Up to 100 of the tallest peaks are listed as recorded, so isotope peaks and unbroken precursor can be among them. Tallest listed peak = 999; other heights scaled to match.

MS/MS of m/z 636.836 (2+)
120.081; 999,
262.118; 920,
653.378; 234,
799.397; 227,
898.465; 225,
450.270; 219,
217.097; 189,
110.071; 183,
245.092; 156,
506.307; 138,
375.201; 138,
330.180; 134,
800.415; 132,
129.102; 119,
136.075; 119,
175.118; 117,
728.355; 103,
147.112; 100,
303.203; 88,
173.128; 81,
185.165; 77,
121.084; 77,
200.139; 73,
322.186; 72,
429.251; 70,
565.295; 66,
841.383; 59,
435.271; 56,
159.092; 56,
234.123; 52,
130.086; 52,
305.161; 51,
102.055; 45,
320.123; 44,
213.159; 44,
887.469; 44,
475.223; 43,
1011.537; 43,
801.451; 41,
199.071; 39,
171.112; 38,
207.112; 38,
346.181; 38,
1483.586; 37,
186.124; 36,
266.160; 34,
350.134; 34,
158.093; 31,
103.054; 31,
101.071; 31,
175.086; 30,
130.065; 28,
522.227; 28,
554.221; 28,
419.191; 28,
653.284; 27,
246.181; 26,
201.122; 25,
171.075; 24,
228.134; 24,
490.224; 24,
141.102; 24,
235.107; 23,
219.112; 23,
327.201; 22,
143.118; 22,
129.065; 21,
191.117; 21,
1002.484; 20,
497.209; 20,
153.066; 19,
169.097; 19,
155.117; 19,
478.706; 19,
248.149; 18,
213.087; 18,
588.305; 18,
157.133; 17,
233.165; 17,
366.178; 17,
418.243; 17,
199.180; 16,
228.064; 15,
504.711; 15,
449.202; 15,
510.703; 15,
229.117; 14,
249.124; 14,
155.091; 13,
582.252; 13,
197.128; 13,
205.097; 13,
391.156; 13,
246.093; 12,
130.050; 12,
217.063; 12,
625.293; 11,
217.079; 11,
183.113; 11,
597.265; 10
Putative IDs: {"FNIVAYDFGVK": 0.99}
Molecular formula: C62H89N13O16
Matched intensity: 60%
Cleavages seen: 9 of 10
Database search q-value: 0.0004
Annotated peaks: 120.081 is imm(F) | 121.084 is imm(F) M+1 | 129.102 is y1-H2O | 130.086 is y1-NH3 | 136.075 is imm(Y) | 143.118 is VA-CO internal | 147.112 is y1 | 171.112 is VA internal | 185.165 is IV-CO internal | 200.139 is NI-CO internal | 205.097 is FG internal | 207.112 is AY-CO internal | 213.159 is IV internal | 228.134 is NI internal | 234.123 is a2 | 235.107 is AY internal | 245.092 is b2-NH3 | 246.093 is b2-NH3 M+1 | 246.181 is y2 | 262.118 is b2 | 303.203 is y3 | 320.123 is DFG internal | 327.201 is NIV internal | 350.134 is AYD internal | 375.201 is b3 | 419.191 is DFGV internal | 449.202 is VAYD internal | 450.270 is y4 | 565.295 is y5 | 728.355 is y6 | 799.397 is y7 | 898.465 is y8

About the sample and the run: enzyme=trypsin. The mass spectrometer used for acquisition was Q Exactive. The software merged each recognised isotope cluster into one peak at charge 1.